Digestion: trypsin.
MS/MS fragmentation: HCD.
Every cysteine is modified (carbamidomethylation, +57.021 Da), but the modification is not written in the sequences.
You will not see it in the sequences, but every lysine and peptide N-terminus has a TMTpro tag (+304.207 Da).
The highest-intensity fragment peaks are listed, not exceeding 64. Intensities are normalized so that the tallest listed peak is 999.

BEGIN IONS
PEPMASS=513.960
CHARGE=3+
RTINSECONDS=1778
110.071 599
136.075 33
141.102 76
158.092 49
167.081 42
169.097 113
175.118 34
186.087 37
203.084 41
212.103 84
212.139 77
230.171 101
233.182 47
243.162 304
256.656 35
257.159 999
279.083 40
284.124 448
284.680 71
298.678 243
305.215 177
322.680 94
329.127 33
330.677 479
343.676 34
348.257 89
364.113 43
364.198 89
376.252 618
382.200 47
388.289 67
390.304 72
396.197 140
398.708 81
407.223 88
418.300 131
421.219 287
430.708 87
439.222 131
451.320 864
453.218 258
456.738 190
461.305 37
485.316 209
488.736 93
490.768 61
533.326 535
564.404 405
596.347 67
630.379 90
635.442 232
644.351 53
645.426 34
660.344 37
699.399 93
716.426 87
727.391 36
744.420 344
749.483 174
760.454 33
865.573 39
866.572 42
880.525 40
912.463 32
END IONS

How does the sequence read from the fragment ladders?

The 3+ precursor at m/z 513.960 corresponds to a neutral mass of 1538.858 Da.

y ladder from the C-terminus, baseline water + proton = 19.018:
y1 451.320: +432.302 = K(+304.21)
y2 564.404: +113.084 = L/I
y3 635.442: +71.038 = A
y4 749.483: +114.041 = N
y5 880.525: +131.042 = M
Last y ion to whole peptide (MH+): 659.34 = a gap, not read here

From the N-terminus, the b series, with one proton (1.007) as its origin:
b1 376.252: +375.245 = A with the terminal +304.21
b3 660.344: +284.092 = a gap, perhaps H + M(+15.99)

That gives A<gap 284.092>MNALK; these steps do not settle the rest. Leu and Ile weigh the same, so both are written L.

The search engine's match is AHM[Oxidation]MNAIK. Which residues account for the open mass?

Gap 284.092 -> HM[Oxidation] (284.094)
Its calculated mass is 1538.856 Da, and the precursor gives 1538.858.

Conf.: 0.90
Runners-up: AHMM[Oxidation]NAIK | 0.10
What each peak is (best match): H immonium at 110.071, NA-CO internal at 158.092, NA internal at 186.087, b2²⁺ at 257.159, M[Oxidation]M internal at 279.083, cleaved tag at 305.215, b3²⁺ at 330.677, a1 at 348.257, b1 at 376.252, b4²⁺ at 396.197, y1 at 451.320, b5²⁺ at 453.218, a2 at 485.316, b6²⁺ at 488.736, y2 at 564.404, b3-CH4SO at 596.347, y3 at 635.442, b3 at 660.344, b4-CH4SO at 727.391, y4 at 749.483, y5 at 880.525, b6-CH4SO at 912.463